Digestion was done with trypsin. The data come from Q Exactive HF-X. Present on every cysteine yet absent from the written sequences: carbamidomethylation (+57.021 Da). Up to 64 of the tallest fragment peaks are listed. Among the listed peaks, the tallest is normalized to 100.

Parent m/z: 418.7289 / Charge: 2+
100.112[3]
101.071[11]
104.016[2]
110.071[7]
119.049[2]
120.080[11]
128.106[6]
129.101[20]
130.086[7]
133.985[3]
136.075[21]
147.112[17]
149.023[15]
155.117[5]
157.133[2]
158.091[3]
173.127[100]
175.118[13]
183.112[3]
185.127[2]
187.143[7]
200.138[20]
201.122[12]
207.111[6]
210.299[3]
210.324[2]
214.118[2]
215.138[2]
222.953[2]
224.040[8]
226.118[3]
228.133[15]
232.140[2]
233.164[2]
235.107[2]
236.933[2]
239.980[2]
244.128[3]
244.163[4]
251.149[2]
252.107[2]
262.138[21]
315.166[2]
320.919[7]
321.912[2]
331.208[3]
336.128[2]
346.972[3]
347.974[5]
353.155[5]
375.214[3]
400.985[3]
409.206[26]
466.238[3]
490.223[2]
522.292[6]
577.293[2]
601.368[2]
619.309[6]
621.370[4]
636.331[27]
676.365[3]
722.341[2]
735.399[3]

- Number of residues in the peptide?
  Number of residues: 7.

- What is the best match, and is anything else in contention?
  TVNIFDK (very high, 99%)

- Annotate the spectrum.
  147.112	y1
262.138	y2
409.206	y3
522.292	y4
636.331	y5
735.399	y6
201.122	b2
315.166	b3
129.101	y1-H2O
130.086	y1-NH3
244.128	y2-H2O
619.309	y5-NH3
183.112	b2-H2O
173.127	a2
200.138	NI-CO internal
214.118	VN internal
228.133	NI internal
120.080	imm. F

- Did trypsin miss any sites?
  Missed sites: 0.

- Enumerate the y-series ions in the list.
  y1, y2, y3, y4, y5 and y6.

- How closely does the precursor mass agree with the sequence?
  The calculated m/z comes out at 418.7293, for an error of -0.9 ppm.